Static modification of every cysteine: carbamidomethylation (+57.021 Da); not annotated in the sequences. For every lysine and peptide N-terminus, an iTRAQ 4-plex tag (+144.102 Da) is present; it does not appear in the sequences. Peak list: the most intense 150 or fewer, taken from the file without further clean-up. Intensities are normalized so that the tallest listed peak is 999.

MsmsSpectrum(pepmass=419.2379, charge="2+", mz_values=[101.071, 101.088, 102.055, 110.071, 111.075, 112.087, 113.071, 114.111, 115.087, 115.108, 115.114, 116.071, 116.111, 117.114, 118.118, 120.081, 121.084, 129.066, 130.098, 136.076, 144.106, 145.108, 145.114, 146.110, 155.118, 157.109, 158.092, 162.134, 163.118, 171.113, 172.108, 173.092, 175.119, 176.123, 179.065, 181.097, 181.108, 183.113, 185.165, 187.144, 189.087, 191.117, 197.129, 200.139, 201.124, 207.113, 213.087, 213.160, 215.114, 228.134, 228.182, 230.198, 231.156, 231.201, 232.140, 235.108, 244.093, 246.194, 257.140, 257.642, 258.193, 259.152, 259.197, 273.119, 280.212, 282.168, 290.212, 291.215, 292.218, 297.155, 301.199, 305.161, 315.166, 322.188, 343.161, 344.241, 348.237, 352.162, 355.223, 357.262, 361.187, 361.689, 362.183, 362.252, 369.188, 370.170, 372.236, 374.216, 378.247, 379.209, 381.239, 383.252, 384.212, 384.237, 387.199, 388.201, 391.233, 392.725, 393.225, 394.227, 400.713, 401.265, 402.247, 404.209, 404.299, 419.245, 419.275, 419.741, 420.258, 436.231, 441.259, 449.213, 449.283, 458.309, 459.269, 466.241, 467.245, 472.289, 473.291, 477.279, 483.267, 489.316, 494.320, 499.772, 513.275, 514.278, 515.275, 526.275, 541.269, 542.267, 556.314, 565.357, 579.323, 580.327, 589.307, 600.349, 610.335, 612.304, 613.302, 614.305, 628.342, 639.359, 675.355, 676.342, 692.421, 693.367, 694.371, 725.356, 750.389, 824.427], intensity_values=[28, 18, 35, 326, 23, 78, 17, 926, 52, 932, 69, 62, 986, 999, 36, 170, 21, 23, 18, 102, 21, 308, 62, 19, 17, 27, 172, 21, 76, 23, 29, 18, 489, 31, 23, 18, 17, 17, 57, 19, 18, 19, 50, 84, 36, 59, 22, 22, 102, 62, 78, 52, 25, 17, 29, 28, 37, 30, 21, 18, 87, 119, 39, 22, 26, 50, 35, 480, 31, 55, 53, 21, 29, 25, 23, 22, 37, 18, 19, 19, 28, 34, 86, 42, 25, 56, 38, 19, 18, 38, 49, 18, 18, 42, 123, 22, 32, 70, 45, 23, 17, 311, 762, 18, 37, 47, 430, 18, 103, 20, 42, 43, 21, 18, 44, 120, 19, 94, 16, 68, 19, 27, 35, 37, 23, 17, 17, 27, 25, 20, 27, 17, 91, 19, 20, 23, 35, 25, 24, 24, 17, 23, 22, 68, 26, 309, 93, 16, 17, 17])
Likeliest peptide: GGISFGR
ID confidence: 0.98
Other contenders: none
Theoretical neutral mass: 836.4626 Da
Precursor mass error: -1.7 ppm
Share of listed intensity explained: 48%
Bond coverage: 5 of 6
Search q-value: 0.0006
Protein: Astrotactin-2 (Astn2, Q80Z10)
Taxon: Mus musculus
Order not fixed by the main ion series: G1-G2
Fragment matches: 175.119 (y1), 232.140 (y2), 379.209 (y3), 466.241 (y4), 579.323 (y5), 259.152 (b2), 372.236 (b3), 459.269 (b4), 157.109 (y1-H2O), 158.092 (y1-NH3), 215.114 (y2-NH3), 362.183 (y3-NH3), 449.213 (y4-NH3), 441.259 (b4-H2O), 231.156 (a2), 344.241 (a3), 112.087 (R-NH3 immonium), 120.081 (F immonium), 145.108 (cleaved tag), 114.111 (reporter ion), 115.108 (reporter ion), 115.114 (reporter ion), 116.111 (reporter ion), 117.114 (reporter ion), 118.118 (reporter ion iso1), 121.084 (F immonium iso1), 146.110 (cleaved tag iso1), 176.123 (y1 iso1), 467.245 (y4 iso1), 580.327 (y5 iso1)

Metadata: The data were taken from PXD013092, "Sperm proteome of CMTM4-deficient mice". Organism of origin: Mus musculus. Sample conditions: material: sperm; itraq mix: Cmtm4 knockout and wild type. Protein digestion was performed with trypsin. The measurements were made on Q Exactive.